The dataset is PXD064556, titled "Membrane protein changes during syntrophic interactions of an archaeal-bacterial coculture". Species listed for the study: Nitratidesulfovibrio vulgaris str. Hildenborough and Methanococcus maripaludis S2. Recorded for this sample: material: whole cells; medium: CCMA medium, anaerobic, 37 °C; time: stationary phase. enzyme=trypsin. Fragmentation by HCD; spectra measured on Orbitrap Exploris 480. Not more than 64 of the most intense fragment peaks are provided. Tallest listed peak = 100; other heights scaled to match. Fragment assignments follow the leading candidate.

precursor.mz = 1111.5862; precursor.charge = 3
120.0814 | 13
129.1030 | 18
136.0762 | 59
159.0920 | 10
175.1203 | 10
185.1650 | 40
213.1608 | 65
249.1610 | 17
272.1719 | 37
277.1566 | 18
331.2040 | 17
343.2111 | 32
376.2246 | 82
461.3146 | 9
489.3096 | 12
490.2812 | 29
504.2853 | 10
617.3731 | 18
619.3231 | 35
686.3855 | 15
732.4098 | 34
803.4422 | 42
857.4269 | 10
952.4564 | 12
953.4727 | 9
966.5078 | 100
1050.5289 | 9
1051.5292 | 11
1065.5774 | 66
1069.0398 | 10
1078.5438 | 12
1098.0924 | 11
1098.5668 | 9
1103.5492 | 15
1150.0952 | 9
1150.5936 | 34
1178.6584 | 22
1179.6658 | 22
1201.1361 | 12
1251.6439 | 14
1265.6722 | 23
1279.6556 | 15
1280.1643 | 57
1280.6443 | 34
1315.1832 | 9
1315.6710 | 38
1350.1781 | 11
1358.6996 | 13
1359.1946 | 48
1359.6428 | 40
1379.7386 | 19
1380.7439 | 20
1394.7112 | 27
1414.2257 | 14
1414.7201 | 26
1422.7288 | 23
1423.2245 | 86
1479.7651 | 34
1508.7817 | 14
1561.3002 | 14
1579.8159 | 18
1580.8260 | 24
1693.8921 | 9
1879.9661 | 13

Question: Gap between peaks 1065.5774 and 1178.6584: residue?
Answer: The spacing comes out at 113.0810. That corresponds to leucine or isoleucine (L/I), residue mass 113.0841.

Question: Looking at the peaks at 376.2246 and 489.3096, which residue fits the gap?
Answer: A gap of 113.0850 fits leucine or isoleucine (L/I), residue mass 113.0841.

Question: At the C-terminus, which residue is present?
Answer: Arginine (R).

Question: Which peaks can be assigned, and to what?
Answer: 175.1203 = y1 +R; 272.1719 = y2 +P; 343.2111 = y3 +A; 490.2812 = y4 +F; 619.3231 = y5 +E; 732.4098 = y6 +L; 803.4422 = y7 +A; 966.5078 = y8 +Y; 1065.5774 = y9 +V; 1178.6584 = y10 +L; 1379.7386 = y12 +NS; 1508.7817 = y13 +E; 1579.8159 = y14 +A; 1150.0952 = y21++; 1279.6556 = y24++ +GTT; 1315.1832 = y25++ +A; 1358.6996 = y26++ +S; 1422.7288 = y28++ +GA; 213.1608 = b2 +VL; 376.2246 = b3 +Y; 489.3096 = b4 +L; 617.3731 = b6 +GA; 1350.1781 = y26-NH3++; 686.3855 = b7-H2O; 1069.0398 = b22-H2O++; 185.1650 = a2; 461.3146 = a4; 249.1610 = int(LY-CO); 277.1566 = int(LY); 120.0814 = imm(F); 136.0762 = imm(Y); 1179.6658 = y10 13C; 1380.7439 = y12 13C; 1580.8260 = y14 13C

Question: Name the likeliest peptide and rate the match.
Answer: VLYLGASAGTTPSHVADIAENSLVYALEFAPR
Estimated confidence: 0.99

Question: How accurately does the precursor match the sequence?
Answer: By calculation the m/z is 1111.5769, which means an error of +8.4 ppm.

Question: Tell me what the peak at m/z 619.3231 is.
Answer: It is y5 at m/z 619.3231: the last 5 residues (EFAPR), charge 1+.

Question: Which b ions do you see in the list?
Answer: b2, b3, b4 and b6.